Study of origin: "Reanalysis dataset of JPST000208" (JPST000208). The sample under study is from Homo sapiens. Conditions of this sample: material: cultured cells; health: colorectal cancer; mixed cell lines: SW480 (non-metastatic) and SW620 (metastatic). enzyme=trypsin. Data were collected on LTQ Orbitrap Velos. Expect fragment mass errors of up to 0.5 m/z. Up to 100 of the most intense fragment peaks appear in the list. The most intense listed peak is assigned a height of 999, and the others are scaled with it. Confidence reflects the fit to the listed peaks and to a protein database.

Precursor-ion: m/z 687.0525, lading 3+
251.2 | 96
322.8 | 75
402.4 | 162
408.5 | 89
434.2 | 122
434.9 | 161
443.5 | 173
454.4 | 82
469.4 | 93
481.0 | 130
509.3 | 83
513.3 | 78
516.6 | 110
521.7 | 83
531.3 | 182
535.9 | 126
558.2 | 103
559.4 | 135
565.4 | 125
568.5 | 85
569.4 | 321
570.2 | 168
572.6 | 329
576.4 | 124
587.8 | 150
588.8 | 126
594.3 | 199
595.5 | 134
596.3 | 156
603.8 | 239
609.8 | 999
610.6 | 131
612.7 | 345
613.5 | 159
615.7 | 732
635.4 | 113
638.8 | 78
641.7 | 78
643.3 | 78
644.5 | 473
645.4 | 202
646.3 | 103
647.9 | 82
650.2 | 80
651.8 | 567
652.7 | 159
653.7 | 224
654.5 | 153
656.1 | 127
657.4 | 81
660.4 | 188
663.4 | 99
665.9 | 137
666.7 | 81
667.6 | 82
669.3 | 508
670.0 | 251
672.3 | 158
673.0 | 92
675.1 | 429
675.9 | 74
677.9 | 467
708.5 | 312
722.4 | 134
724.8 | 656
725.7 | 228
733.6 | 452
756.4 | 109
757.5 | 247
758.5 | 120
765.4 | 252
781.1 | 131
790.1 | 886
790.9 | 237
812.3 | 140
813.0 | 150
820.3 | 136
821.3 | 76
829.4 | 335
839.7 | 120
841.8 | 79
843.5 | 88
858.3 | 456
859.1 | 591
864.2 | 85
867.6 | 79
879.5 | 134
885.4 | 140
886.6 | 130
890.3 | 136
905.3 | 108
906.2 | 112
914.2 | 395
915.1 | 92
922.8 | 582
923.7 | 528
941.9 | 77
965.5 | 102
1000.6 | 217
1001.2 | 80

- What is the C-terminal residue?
  Residue: arginine (R).

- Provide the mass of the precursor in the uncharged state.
  2058.136 Da, which is the difference m/z − 1.00728 multiplied by 3.

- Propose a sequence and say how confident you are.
  TLEHLQLSHDQLLEVKR, probability 99%

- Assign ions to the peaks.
  y5^2 (322.8) | y3 (402.4) | y4-18 (513.3) | y4 (531.3) | y9^2 (569.4) | b5-18 (576.4) | b10^2 (587.8) | b5 (594.3) | y10^2 (612.7) | y15^3 (615.7) | y5 (644.5) | y5+i (645.4) | b11^2 (651.8) | y11^2 (669.3) | b12^2 (708.5) | b6 (722.4) | y12^2 (733.6) | y6 (757.5) | y6+i (758.5) | y13^2 (790.1) | b14^2 (829.4) | y14^2 (858.3) | y7-18 (867.6) | y7 (885.4) | y15^2 or b8 (922.8) | y8 (1000.6)

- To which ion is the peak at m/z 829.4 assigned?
  m/z 829.4: b14^2, the first 14 residues (TLEHLQLSHDQLLE), charge 2+.